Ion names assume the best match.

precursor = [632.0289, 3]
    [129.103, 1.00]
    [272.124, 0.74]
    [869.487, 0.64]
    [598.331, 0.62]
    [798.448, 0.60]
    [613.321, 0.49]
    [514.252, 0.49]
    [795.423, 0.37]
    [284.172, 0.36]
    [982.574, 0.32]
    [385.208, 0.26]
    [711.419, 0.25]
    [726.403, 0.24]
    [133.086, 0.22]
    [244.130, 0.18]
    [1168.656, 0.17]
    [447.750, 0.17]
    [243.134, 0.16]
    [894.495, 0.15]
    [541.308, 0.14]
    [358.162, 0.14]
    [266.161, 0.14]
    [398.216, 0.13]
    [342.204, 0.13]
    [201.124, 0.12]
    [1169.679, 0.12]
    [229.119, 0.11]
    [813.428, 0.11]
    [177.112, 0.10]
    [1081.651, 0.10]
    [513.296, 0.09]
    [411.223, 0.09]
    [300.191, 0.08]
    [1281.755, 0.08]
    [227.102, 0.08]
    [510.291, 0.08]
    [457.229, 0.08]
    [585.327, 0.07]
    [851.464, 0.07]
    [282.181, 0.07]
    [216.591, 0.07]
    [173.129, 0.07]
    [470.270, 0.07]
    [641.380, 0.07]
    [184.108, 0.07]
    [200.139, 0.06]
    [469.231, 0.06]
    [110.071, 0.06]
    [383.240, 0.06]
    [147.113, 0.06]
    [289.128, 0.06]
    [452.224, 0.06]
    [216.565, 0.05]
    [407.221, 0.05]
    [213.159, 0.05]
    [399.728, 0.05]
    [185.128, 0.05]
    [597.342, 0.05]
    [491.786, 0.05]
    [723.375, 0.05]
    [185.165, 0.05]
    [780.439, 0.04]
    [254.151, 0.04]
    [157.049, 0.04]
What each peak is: y1 (147.113), y2 (284.172), y3 (383.240), y4 (470.270), y5 (541.308), y6 (598.331), y7 (711.419), y8 (798.448), y8++ (399.728), y9 (869.487), y10 (982.574), y10++ (491.786), y13 (1281.755), y13++ (641.380), b2 (272.124), b3 (385.208), b4 (514.252), b5 (613.321), b6 (726.403), b7 (813.428), y2-H2O (266.161), y8-H2O (780.439), b7-H2O (795.423), b8-H2O (894.495), a1 (129.103), a2 (244.130), a5 (585.327), LS-CO internal (173.129), LA internal (185.128), VL-CO internal (185.165), LS internal (201.124), VL internal (213.159), DI internal (229.119), IE internal (243.134), VLS-H2O internal (282.181), VLS internal (300.191), IEV internal (342.204), DIE internal (358.162), DIEV internal (457.229), imm H (110.071)
Sequence: (+57.02)-VDIEVLSVLASLGASVHK, 70%

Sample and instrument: Organism(s): Homo sapiens. Digestion of the proteins employed trypsin. Tandem mass spectra were obtained on Q Exactive by means of HCD fragmentation.